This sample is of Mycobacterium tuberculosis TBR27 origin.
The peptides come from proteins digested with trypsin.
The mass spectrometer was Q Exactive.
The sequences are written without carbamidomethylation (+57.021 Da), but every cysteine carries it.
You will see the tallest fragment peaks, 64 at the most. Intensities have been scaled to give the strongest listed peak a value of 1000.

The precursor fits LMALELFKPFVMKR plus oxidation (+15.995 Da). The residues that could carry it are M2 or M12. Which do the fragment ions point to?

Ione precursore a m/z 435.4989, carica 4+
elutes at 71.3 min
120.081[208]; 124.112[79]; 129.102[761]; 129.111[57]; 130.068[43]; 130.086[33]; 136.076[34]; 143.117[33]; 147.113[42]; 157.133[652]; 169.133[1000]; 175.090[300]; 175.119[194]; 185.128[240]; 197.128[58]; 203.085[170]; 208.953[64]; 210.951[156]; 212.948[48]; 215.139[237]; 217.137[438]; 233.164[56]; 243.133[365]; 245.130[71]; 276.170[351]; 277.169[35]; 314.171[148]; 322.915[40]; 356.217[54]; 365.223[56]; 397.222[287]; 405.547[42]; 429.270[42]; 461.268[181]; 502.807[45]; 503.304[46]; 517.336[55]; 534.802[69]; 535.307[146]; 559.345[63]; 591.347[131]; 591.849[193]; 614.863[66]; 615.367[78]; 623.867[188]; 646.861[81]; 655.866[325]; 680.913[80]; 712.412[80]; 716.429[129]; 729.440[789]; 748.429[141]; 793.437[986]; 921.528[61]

Compatible with y6 2+ at 397.222, y10 2+ at 655.866 and y6 at 793.437: M12. Not compatible: M2. The location is M12: LMALELFKPFVM[Oxidation]KR.

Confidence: 0.99
Assignments: 175.119 is y1, 793.437 is y6, 397.222 is y6 2+, 921.528 is y7, 461.268 is y7 2+, 534.802 is y8 2+, 591.347 is y9 2+, 655.866 is y10 2+, 712.412 is y11 2+, 245.130 is b2, 729.440 is y6-CH4SO, 365.223 is y6-CH4SO 2+, 429.270 is y7-CH4SO 2+, 502.807 is y8-CH4SO 2+, 559.345 is y9-CH4SO 2+, 623.867 is y10-CH4SO 2+, 646.861 is y10-H2O 2+, 217.137 is a2, 314.171 is int ALE, 356.217 is int LEL, 120.081 is imm(F), 129.111 is imm(R), 503.304 is y8-CH4SO 2+ 13C